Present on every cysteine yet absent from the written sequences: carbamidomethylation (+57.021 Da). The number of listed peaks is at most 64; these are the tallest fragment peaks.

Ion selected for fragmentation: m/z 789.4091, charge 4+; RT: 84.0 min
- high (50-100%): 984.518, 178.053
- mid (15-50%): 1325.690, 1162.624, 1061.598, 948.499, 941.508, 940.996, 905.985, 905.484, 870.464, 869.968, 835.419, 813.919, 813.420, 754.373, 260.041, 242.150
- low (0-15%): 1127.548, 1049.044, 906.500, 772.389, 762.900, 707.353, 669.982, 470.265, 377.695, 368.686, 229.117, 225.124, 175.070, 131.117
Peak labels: {"175.070": "internal-SS", "225.124": "b_2-NH3", "229.117": "internal-VE", "242.150": "b_2", "470.265": "b_4", "707.353": "y_6", "754.373": "b_7-H2O", "762.900": "y_13^2", "772.389": "b_7", "813.420": "y_14^2", "835.419": "y_7", "869.968": "y_15^2", "905.484": "y_16^2", "905.985": "y_16^2 isotope", "940.996": "y_17^2", "948.499": "y_8", "984.518": "y_18^2", "1061.598": "y_9", "1162.624": "y_10", "1325.690": "y_11"}
Best candidate: LQVENSTLSSQSAALTAQYTLLQNHHTAK
Probability: 99%
Alternatives: none found
Elemental formula: C135H220N40O47; Theoretical neutral mass: 3153.6055 Da; Mass error: +0.6 ppm; Bonds covered: 15 of 28; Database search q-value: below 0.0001

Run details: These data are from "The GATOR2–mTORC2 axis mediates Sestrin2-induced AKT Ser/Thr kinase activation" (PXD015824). Sample origin: Homo sapiens. Recorded for this sample: strain: HepG2; material: cell lysate; extract: anti-Flag pull-down; time: 24 h after adenovirus. The enzyme used for digestion was trypsin. Mass spectrometer Orbitrap Fusion, fragmentation HCD.